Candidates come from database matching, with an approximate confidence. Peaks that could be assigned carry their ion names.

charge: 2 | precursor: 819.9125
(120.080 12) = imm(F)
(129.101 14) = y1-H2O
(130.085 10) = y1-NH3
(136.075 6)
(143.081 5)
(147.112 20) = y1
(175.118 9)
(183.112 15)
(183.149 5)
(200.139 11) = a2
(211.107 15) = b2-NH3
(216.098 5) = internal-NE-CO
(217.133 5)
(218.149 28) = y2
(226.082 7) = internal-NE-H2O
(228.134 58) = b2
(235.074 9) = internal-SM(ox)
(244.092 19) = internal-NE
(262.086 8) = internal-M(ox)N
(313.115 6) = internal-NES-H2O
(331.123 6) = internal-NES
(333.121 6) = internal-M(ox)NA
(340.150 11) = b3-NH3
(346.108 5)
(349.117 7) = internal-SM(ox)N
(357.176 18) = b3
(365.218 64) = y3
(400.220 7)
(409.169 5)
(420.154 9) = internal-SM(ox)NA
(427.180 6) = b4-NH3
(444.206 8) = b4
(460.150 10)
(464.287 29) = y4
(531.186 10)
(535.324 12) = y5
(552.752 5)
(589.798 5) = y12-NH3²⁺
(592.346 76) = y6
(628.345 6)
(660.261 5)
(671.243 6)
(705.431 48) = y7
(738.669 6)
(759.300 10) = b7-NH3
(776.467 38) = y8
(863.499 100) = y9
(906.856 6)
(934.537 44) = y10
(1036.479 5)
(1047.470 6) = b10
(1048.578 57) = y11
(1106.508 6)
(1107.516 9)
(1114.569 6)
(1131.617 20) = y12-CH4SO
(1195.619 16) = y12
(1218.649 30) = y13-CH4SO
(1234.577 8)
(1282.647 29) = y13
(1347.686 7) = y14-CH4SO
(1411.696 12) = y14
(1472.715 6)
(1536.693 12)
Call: LNESM(ox)NASAIGAVFAK
Reliability: 99%
Modifications: oxidation on M5; Formula: C70H115N19O24S; Error: +1.3 ppm; Matched intensity: 84%; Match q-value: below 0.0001; Taxon: Toxoplasma gondii; Residues whose order the peaks leave open: L1-N2

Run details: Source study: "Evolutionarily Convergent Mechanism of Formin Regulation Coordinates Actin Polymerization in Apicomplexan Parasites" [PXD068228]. Organism: Toxoplasma gondii ME49. Conditions of this sample: strain: ME49; extract: in-gel tryptic digest. The proteins had been digested by trypsin. The experiment used Orbitrap Eclipse as its mass spectrometer.